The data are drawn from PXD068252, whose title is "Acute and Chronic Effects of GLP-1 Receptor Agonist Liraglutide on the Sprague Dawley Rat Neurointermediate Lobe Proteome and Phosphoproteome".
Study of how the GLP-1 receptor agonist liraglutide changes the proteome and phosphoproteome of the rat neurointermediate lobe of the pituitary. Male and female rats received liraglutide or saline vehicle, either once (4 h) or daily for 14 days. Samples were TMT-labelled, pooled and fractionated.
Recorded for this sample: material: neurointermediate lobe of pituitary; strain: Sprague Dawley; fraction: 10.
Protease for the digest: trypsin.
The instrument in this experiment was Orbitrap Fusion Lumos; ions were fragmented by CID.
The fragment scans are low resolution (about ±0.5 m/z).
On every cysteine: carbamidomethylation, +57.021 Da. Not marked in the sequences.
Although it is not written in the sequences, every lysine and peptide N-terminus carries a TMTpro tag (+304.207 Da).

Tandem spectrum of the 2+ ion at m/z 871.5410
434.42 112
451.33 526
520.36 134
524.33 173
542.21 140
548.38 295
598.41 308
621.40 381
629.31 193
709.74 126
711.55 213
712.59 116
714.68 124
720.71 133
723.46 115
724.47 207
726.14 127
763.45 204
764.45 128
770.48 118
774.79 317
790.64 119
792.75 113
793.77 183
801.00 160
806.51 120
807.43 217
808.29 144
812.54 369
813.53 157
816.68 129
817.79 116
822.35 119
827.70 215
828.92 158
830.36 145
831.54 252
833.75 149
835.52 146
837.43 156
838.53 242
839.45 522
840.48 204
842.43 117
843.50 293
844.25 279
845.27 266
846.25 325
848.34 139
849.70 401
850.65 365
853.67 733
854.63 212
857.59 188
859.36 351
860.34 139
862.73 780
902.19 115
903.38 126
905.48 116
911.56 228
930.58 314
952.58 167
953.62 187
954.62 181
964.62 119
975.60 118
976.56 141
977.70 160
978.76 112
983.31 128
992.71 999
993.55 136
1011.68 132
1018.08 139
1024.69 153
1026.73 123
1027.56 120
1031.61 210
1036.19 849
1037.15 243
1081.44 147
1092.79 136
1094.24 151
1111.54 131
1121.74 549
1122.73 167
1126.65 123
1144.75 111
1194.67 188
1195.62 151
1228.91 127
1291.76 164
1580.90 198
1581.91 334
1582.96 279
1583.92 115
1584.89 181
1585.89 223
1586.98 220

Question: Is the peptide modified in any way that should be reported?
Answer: No, none to report.

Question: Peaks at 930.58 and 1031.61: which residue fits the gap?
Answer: The distance between the peaks is 101.03, which fits the residue mass of threonine (T), 101.05.

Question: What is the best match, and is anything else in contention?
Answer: SQTPLVTLFK - very strong, 99%

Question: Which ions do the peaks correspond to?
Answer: precursor-H2O²⁺ = 862.73; y7 = 1121.74; y1 = 451.33; b3 = 621.40; y4 = 812.54; b6 = 930.58; y2 = 598.41; b5 = 831.54; y5 = 911.56; y3 = 711.55; b7 = 1031.61; y7 iso1 = 1122.73; b9 = 1291.76; y6 = 1024.69; b2 = 520.36; b8-H2O = 1126.65; y3 iso1 = 712.59; b8 = 1144.75

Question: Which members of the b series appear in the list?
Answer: b2, b3, b5, b6, b7, b8 and b9.